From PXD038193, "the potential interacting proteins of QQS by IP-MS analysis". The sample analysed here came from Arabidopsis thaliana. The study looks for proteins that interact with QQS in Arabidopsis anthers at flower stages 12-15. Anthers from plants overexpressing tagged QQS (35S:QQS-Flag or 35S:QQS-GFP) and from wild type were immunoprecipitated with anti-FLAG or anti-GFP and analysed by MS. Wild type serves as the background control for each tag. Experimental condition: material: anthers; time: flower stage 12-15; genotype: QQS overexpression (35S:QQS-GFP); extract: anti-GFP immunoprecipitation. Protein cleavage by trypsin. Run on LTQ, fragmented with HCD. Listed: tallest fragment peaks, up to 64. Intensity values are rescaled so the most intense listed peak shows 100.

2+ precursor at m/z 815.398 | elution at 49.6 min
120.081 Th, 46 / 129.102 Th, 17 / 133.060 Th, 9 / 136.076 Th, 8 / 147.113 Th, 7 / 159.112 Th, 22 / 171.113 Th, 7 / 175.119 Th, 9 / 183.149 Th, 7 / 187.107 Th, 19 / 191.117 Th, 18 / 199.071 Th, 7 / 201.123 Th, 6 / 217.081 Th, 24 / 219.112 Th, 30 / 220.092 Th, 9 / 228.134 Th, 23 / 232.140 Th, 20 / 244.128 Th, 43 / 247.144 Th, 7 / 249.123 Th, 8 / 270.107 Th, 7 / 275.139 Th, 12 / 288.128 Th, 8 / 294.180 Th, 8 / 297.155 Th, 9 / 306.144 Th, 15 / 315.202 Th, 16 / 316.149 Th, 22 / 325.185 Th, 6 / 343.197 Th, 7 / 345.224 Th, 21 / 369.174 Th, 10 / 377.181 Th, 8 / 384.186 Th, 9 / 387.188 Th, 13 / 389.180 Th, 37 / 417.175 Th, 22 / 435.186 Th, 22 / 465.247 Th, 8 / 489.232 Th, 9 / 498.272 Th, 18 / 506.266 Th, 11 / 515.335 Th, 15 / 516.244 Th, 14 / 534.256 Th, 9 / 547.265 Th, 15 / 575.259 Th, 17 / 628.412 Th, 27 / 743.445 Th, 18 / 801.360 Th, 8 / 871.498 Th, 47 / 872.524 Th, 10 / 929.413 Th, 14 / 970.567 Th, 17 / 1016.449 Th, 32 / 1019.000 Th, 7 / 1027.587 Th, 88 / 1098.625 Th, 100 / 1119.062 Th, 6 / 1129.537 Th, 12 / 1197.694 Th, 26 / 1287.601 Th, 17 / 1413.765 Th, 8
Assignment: SVGVSAISGAGMDGFFK
Posterior probability: 0.99
Other possibilities: nothing close
Modifications: none | Share of listed intensity explained: 25% | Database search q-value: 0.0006 | Measured neutral mass: 1628.781 Da | Residues the ladder does not order: S1-V2, S5-A6, G9-A10, G11-D13, G14-F15
Ion assignments:
- 120.081: immonium F
- 129.102: y1-H2O
- 147.113: y1
- 159.112: a2
- 187.107: b2
- 244.128: b3
- 294.180: y2
- 315.202: a4
- 325.185: b4-H2O
- 343.197: b4
- 498.272: y4
- 801.360: y7
- 929.413: y9
- 1016.449: y10
- 1129.537: y11
- 1287.601: y13